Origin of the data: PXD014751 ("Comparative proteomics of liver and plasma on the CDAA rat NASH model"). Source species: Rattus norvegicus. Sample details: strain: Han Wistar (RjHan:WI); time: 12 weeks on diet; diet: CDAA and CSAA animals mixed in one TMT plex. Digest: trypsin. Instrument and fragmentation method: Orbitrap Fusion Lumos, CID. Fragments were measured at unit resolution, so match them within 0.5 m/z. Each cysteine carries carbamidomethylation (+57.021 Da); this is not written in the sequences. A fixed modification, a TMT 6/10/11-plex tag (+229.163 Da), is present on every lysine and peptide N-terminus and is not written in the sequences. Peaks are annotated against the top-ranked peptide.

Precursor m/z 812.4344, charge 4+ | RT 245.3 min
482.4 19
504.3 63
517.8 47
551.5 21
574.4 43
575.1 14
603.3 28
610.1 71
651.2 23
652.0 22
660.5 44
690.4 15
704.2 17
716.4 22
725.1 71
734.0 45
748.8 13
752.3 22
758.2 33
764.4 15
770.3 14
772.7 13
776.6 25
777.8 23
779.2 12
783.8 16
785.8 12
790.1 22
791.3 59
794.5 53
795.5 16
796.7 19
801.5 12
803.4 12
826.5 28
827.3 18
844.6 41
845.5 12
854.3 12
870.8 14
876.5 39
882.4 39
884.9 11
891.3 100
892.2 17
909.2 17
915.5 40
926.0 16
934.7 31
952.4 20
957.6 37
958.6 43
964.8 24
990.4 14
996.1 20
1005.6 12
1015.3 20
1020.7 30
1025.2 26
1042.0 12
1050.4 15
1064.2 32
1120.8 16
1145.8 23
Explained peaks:
  504.3 y4
  603.3 y5
  716.4 y6
  844.6 y7
  957.6 y8
  1120.8 y9
  964.8 y17++
  1015.3 y18++
  482.4 b7++
  517.8 b8++
  574.4 b9++
  610.1 b10++
  660.5 b11++
  791.3 b13++
  934.7 b16++
  1020.7 b18++
  1064.2 b19++
  1145.8 b20++
  734.0 b12++ or y13++
  826.5 b14++ or y7-H2O
  891.3 b15++ or y16++
  845.5 y7 isotope
Assignment: VVHAVEVALATFNAESN[+0.9840]GSYLQLVEISR
Probability: 0.70
Could also be: VVHAVEVALATFN[+0.9840]AESNGSYLQLVEISR (0.15)
Too few site-determining ions to place the modification firmly.
From protein: Alpha-2-HS-glycoprotein (AHSG, P12763) | Protein positions: 160-187 | Species: Bos taurus | Precursor neutral mass: 3245.708 Da